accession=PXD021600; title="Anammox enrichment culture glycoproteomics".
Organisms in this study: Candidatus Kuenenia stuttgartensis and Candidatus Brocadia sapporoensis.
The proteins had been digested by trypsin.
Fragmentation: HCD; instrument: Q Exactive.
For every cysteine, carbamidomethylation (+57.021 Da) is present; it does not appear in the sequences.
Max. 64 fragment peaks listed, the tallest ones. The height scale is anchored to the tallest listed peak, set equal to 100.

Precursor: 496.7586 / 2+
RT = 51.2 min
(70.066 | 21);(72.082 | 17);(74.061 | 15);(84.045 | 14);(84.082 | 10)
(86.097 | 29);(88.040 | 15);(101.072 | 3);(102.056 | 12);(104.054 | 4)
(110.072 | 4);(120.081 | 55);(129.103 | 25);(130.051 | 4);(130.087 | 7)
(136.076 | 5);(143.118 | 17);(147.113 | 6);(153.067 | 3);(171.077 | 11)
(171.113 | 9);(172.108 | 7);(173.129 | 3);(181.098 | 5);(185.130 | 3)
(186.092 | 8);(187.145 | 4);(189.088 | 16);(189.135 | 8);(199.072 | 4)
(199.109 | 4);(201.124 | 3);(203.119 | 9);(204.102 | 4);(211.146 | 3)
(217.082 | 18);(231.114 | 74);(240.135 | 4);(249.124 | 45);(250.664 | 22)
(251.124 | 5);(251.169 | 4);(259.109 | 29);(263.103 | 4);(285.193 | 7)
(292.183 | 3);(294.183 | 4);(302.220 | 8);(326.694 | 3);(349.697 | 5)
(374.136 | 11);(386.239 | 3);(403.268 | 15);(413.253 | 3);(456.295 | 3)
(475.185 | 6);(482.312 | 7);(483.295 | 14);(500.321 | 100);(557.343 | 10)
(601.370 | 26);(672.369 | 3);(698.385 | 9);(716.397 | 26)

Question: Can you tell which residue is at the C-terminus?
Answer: That is arginine (R).

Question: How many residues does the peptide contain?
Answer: 8 amino acid residues.

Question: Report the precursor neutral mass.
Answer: 991.503 Da = 2 × (m/z − 1.00728).

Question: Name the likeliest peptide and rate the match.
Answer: EFDTPTLR(+14.02)
Confidence: good

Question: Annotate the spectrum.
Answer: {"y1": 189.135, "y2": 302.220, "y3": 403.268, "y4": 500.321, "y4++": 250.664, "y5": 601.370, "y6": 716.397, "y1-NH3": 172.108, "y2-NH3": 285.193, "y3-NH3": 386.239, "y4-H2O": 482.312, "y4-NH3": 483.295, "y5-H2O++": 292.183, "y6-H2O": 698.385, "y6-H2O++": 349.697, "b2-H2O": 259.109, "b3-H2O": 374.136, "b4-H2O": 475.185, "a1": 102.056, "a2": 249.124, "int. TP-CO": 171.113, "int. TP-H2O": 181.098, "int. DT-CO": 189.088, "int. DT-H2O": 199.072, "int. TP": 199.109, "int. DT": 217.082, "int. FD": 263.103, "immonium P": 70.066, "immonium T": 74.061, "immonium E-H2O": 84.045, "immonium L/I": 86.097, "immonium D": 88.040, "immonium F": 120.081}

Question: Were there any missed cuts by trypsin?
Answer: Zero.

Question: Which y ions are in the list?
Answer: y1, y2, y3, y4, y5 and y6.